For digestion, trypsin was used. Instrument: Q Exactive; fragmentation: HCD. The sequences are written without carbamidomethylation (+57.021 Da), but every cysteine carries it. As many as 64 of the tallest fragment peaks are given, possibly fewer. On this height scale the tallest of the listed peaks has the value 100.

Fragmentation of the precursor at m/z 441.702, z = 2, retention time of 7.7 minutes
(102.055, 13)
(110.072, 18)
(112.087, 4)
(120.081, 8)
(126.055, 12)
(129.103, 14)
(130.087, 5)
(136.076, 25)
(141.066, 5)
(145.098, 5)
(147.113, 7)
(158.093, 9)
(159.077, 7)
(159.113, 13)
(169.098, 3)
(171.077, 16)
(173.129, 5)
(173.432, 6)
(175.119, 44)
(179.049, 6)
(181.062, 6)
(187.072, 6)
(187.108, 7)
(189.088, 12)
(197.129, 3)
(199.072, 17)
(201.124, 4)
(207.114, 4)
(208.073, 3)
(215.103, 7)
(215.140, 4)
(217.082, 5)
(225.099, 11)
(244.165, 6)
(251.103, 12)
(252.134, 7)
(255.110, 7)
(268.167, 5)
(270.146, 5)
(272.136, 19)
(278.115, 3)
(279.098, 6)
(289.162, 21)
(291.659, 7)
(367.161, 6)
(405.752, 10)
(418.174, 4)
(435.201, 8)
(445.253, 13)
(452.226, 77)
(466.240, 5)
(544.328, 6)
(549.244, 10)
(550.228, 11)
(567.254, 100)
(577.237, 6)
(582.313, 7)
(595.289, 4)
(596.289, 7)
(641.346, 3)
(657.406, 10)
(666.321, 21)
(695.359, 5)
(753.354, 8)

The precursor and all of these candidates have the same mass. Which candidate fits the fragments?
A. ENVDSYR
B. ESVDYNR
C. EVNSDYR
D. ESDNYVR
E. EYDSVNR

ESVDYNR, candidate B. b and y ions with a match: 2 for A, 7 for B, 2 for C, 4 for D and 3 for E.

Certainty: firm
Matched peaks: 175.119 = y1 +R; 289.162 = y2 +N; 452.226 = y3 +Y; 567.254 = y4 +D; 666.321 = y5 +V; 753.354 = y6 +S; 217.082 = b2 +ES; 158.093 = y1-NH3; 272.136 = y2-NH3; 435.201 = y3-NH3; 549.244 = y4-H2O; 550.228 = y4-NH3; 199.072 = b2-H2O; 102.055 = a1; 189.088 = a2; 159.113 = internal SV-CO; 169.098 = internal SV-H2O; 187.108 = internal SV; 215.103 = internal VD; 251.103 = internal DY-CO; 278.115 = internal YN; 279.098 = internal DY; 112.087 = Imm-R-NH3; 136.076 = Imm-Y